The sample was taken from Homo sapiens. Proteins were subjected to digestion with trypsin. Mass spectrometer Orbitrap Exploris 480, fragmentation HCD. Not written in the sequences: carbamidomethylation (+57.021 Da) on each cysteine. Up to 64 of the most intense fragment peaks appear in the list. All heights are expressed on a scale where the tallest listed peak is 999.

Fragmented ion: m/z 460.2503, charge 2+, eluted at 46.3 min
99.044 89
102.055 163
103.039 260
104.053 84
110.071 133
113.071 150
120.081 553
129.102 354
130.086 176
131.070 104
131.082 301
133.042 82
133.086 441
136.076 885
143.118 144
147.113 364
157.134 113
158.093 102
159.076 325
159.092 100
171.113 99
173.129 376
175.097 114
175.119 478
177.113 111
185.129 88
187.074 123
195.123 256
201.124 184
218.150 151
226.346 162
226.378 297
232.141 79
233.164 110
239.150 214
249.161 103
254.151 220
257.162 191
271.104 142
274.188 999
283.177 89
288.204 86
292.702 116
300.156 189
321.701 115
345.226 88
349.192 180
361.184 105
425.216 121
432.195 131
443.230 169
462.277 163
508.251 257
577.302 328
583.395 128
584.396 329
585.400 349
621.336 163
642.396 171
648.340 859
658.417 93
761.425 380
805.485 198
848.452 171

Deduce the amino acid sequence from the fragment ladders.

Neutral mass 918.486 Da (precursor m/z 460.2503, 2+).

y series, reading in from the C-terminus, initial value water plus a proton (19.018):
y1 147.113: +128.095 = K
y2 218.150: +71.037 = A
y3 349.192: +131.042 = M
y4 462.277: +113.085 = L/I
y5 577.302: +115.025 = D
y6 648.340: +71.038 = A
y7 761.425: +113.085 = L/I
y8 848.452: +87.027 = S
How far from the last y ion to MH+? 71.04 = A

The match is the peptide ASLADIMAK. Its calculated mass is 918.484 Da. Caveat: nothing in these steps tells L from I.

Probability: 0.99
Assignments:
imm M 104.053
y1-18 129.102
y1-17 130.086
a2 131.082
y1 147.113
b2 159.076
y2-17 201.124
y2 218.150
b3-18 254.151
internal-LAD 300.156
y3 349.192
y4 462.277
y5 577.302
y6 648.340
y7 761.425
y8 848.452